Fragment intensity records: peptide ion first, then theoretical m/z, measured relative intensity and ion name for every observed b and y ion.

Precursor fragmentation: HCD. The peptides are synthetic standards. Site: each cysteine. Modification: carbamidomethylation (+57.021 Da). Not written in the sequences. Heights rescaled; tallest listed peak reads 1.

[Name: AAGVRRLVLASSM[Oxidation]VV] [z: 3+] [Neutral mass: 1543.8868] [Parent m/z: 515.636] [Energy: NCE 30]
118.086[0.12] y1
217.155[0.08] y2
299.171[0.02] b4
455.272[0.01] b5
468.809[0.02] b9++
504.327[0.04] b10++
547.843[0.08] b11++
591.359[0.28] b12++
623.869[0.01] y11++
664.877[1.00] b13++
673.403[0.01] y12++
714.411[0.25] b14++

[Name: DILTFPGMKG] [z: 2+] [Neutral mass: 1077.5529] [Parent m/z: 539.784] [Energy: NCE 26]
204.134[0.09] y2
229.118[0.78] b2
342.202[0.19] b3
425.728[0.20] y8++
443.250[0.08] b4
489.249[0.52] y5
502.268[0.14] b9++
636.317[0.41] y6
737.365[0.75] y7
850.449[1.00] y8

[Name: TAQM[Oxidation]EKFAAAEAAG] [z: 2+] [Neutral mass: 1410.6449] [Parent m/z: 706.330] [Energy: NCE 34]
147.076[0.88] y2
173.092[0.89] b2
218.114[0.35] y3
301.151[0.40] b3
347.156[0.05] y4
418.193[0.04] y5
426.700[0.11] b7++
448.186[0.28] b4
462.218[0.50] b8++
497.737[1.00] b9++
533.255[0.77] b10++
577.229[0.48] b5
597.777[0.41] b11++
633.295[0.09] b12++
705.324[0.20] b6
852.392[0.27] b7
923.429[0.47] b8
994.466[0.61] b9
1065.503[0.55] b10
1111.509[0.03] y11
1194.546[0.22] b11
1265.583[0.05] b12

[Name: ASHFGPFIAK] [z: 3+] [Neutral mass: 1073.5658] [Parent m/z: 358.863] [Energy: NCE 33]
147.113[0.95] y1
159.076[0.02] b2
166.121[0.02] y3++
218.150[1.00] y2
288.181[0.04] y5++
296.135[0.32] b3
299.143[0.04] b6++
331.234[0.37] y3
443.204[0.11] b4
458.756[0.02] y8++
478.302[0.23] y4
500.225[0.58] b5
575.355[0.04] y5
597.278[0.03] b6
632.377[0.06] y6
744.346[0.04] b7
779.445[0.08] y7

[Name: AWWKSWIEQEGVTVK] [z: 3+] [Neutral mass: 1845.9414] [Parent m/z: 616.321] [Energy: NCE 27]
147.113[0.10] y1
246.181[0.05] y2
258.124[0.63] b2
347.229[0.21] y3
380.714[0.04] y7++
423.208[0.05] b6++
444.203[0.06] b3
445.235[0.03] y8++
503.319[0.37] y5
572.298[0.04] b4
632.361[0.39] y6
659.330[0.03] b5
702.380[0.28] y12++
760.420[0.45] y7
795.420[1.00] y13++
845.409[0.26] b6
888.459[0.06] y14++
889.463[0.56] y8
958.493[0.23] b7
1002.547[0.12] y9
1087.536[0.08] b8
1188.626[0.04] y10
1275.658[0.24] y11

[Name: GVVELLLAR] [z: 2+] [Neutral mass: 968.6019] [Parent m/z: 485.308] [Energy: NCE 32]
157.097[0.46] b2
175.119[0.27] y1
246.156[0.29] y2
256.166[0.22] b3
359.240[0.87] y3
385.208[0.16] b4
407.263[0.04] y7++
472.324[0.79] y4
498.292[0.09] b5
585.408[0.87] y5
714.451[1.00] y6
813.519[0.89] y7

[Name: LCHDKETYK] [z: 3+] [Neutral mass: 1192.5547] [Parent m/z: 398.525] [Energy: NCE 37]
147.113[1.00] y1
310.176[0.58] y2
411.224[0.28] y3
460.727[0.12] y7++
526.208[0.08] b4
540.266[0.15] y4
540.743[0.09] y8++
668.361[0.11] y5
783.388[0.26] y6

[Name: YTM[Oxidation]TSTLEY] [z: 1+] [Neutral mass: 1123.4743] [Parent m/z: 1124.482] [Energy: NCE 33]
265.118[0.26] b2
311.124[0.10] y2
412.154[0.96] b3
424.208[0.07] y3
513.201[1.00] b4
600.233[0.15] b5
701.281[0.11] b6
943.408[0.07] b8